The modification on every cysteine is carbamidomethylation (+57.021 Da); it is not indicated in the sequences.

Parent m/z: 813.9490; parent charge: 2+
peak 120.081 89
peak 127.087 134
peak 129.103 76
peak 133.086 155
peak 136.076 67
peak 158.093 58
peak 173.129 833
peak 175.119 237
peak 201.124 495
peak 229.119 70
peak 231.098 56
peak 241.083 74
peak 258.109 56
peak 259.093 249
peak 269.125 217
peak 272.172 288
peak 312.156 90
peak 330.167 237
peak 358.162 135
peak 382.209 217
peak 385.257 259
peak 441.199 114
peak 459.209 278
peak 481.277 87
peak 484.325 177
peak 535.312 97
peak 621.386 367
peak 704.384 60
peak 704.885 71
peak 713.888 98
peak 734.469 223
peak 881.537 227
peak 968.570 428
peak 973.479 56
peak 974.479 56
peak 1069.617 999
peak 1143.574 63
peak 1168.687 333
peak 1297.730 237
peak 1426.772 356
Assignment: TVEEVTSFLHVLPR
Estimated confidence: 99%
Modified residues: none | Monoisotopic mass: 1625.8777 Da | Precursor error: +3.5 ppm | Bond coverage: 12 of 13 | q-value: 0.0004 | Organism: Candidatus Nitrospira | Observed mass: 1625.883 Da
Explained peaks:
m/z 175.119: y1+
m/z 272.172: y2+
m/z 385.257: y3+
m/z 484.325: y4+
m/z 621.386: y5+
m/z 734.469: y6+
m/z 881.537: y7+
m/z 968.570: y8+
m/z 1069.617: y9+
m/z 535.312: y9++
m/z 1168.687: y10+
m/z 1297.730: y11+
m/z 1426.772: y12+
m/z 713.888: y12++
m/z 201.124: b2+
m/z 330.167: b3+
m/z 459.209: b4+
m/z 1143.574: b10+
m/z 158.093: y1-NH3+
m/z 704.885: y12-H2O++
m/z 312.156: b3-H2O+
m/z 441.199: b4-H2O+
m/z 173.129: a2+
m/z 229.119: VE internal
m/z 231.098: EE-CO internal
m/z 241.083: EE-H2O internal
m/z 259.093: EE internal
m/z 358.162: VEE internal
m/z 120.081: imm(F)

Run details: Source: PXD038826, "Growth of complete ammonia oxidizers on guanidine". The sample derives from Candidatus Nitrospira inopinata. Digested with trypsin. The instrument was Q Exactive HF, and the fragmentation method was HCD.